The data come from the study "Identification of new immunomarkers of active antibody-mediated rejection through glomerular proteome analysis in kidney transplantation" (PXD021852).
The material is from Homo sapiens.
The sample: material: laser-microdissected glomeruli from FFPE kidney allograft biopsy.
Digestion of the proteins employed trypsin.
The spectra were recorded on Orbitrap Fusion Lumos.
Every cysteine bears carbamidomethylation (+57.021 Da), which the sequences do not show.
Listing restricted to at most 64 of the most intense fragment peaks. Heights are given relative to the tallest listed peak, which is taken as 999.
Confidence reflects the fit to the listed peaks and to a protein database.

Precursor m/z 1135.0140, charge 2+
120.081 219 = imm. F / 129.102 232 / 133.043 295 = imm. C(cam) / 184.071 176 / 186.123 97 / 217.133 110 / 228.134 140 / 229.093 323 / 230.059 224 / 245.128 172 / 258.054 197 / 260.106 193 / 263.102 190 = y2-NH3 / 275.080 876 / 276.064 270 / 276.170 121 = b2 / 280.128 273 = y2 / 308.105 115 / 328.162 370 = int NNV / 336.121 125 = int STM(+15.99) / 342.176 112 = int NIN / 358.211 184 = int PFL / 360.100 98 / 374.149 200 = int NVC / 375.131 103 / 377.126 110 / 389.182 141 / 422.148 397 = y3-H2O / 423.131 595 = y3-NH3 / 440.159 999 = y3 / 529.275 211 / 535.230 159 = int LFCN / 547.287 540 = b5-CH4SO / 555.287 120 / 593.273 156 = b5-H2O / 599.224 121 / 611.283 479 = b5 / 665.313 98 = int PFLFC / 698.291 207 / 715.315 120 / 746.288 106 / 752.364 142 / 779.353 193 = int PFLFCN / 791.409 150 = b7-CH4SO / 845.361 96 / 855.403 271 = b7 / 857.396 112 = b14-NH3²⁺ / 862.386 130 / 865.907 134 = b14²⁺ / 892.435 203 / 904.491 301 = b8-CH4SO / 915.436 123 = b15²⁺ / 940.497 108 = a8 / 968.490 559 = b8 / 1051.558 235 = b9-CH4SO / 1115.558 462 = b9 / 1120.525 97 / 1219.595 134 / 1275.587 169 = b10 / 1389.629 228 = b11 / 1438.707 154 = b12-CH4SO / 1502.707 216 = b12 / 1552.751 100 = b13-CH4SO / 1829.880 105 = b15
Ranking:
1) KFSTM(+15.99)PFLFCNINNVCNF 99%
PTMs: oxidation on M5; Precursor mass error: -1.4 ppm; Explained intensity: 63%; Bond coverage: 11 of 17; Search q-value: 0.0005; Protein: Collagen alpha-1(IV) chain (COL4A1, P02462); Stretches of unproven order: K1-F2, S3-M5, P6-F7, N17-F18